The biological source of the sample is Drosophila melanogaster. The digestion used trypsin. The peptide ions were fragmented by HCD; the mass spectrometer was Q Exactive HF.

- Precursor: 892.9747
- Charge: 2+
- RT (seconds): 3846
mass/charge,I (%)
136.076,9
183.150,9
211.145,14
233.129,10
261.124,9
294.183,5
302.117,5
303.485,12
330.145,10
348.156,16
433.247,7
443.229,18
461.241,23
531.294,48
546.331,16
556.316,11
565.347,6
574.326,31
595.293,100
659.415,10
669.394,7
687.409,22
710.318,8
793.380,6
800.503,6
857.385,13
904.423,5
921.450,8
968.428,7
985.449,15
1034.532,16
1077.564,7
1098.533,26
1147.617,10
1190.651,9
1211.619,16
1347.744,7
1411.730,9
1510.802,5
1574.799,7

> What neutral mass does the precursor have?
The m/z less the proton mass (1.00728), all multiplied by 2, is 1783.935 Da.

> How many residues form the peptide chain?
Residue count: 15.

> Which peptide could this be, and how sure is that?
{"IPYSLLLQFDPGM(ox)FK": "high"}

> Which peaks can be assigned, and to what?
136.08,immonium Y
183.15,a2
211.15,b2
233.13,internal PY-28
261.12,internal PY
294.18,y2
302.12,internal PGM(ox)
330.15,internal PYS-18
348.16,internal PYS
433.25,a4
443.23,b4-18
461.24,b4
531.29,y5-64
546.33,a5
556.32,b5-18
574.33,b5
595.29,y5
659.42,a6
669.39,b6-18
687.41,b6
710.32,y6
857.39,y7
921.45,y8-64
968.43,y8-17
985.45,y8
1034.53,y9-64
1098.53,y9
1147.62,y10-64
1190.65,b10
1211.62,y10
1347.74,y12-64
1411.73,y12
1510.80,y13-64
1574.80,y13

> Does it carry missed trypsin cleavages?
No.